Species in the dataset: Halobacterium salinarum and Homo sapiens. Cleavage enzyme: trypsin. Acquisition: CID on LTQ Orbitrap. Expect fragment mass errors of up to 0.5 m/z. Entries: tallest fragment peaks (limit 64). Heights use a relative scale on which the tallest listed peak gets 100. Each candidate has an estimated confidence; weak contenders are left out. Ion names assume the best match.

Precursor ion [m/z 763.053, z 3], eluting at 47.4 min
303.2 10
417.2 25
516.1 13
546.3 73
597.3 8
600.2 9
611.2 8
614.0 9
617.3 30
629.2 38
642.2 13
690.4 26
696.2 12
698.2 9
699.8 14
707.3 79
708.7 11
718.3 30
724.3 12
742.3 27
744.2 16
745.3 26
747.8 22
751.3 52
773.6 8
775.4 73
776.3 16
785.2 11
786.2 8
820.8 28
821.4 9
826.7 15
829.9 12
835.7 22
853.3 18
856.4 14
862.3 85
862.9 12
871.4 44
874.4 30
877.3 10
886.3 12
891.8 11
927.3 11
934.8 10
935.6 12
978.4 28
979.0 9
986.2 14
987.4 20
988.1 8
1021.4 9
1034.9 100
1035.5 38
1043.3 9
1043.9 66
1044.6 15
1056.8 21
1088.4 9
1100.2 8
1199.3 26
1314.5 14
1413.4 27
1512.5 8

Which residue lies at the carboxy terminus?
R, arginine.

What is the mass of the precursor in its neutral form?
2286.137 Da. Working: subtract the proton mass 1.00728 from the m/z, then multiply by 3.

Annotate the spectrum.
303.2 = y3, 417.2 = y4, 516.1 = b5, 546.3 = y5, 600.2 = b12^2 or y6-17, 611.2 = b6-18, 614.0 = y13-18^2, 617.3 = y6, 629.2 = b6, 707.3 = b14^2, 708.7 = y15^2, 718.3 = y7, 724.3 = b7-18, 742.3 = b7, 747.8 = b15-18^2, 773.6 = y16^2, 775.4 = y8, 776.3 = y8+i, 785.2 = b16^2, 829.9 = y17^2, 835.7 = b17^2, 856.4 = y9-18, 862.3 = b18-18^2, 871.4 = b8 or b18^2, 874.4 = y9, 886.3 = y18^2, 987.4 = y20^2, 1021.4 = b21^2, 1043.3 = b10, 1043.9 = y21^2, 1088.4 = y11, 1314.5 = b13, 1512.5 = b15

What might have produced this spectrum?
TVISDILEDGGVDVVGTAENGAR (confidence 99%)

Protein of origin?
Protein-glutamate methylesterase/protein-glutamine glutaminase (cheB, P0DMI2, Halobacterium salinarum), residues 15 to 37.

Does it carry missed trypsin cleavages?
Count: 0.

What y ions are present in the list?
y3, y4, y5, y6, y7, y8, y9, y11, y15, y16, y17, y18, y20 and y21.

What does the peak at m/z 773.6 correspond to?
The m/z 773.6 peak is y16^2, meaning the last 16 residues (EDGGVDVVGTAENGAR), charge 2+.